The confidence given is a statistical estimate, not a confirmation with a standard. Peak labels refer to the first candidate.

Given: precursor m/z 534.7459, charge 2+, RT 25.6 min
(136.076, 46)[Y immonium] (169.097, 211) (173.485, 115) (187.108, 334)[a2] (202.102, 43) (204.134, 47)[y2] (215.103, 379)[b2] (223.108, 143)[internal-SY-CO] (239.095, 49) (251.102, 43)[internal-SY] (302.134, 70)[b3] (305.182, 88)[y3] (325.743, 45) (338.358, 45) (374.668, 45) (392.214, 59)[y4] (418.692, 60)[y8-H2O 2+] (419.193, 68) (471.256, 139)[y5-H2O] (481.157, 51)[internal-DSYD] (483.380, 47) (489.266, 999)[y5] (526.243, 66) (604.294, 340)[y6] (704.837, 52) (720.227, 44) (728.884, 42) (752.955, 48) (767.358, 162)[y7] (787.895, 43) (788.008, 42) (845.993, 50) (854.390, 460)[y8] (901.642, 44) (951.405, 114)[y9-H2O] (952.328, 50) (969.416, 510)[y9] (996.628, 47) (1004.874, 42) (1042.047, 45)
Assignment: VDSYDPSTGK, probability 99%
Mods: none | Precursor error: +0.1 ppm | Bonds covered: 8 of 9 | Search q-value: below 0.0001 | Protein match: 1,4-alpha-glucan branching enzyme (CHLRE_10g444700v5, A0A2K3DAR1) | Residues: 682-691 | Order not shown by the fragments: G9-K10

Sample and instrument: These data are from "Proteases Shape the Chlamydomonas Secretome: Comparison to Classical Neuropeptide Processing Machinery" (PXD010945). Organism(s): Chlamydomonas reinhardtii. The sample: material: soluble secretome of mating gametes; extract: SDS-PAGE gel slice, tryptic digest. For digestion, trypsin was used. The experiment used Orbitrap Fusion as its mass spectrometer.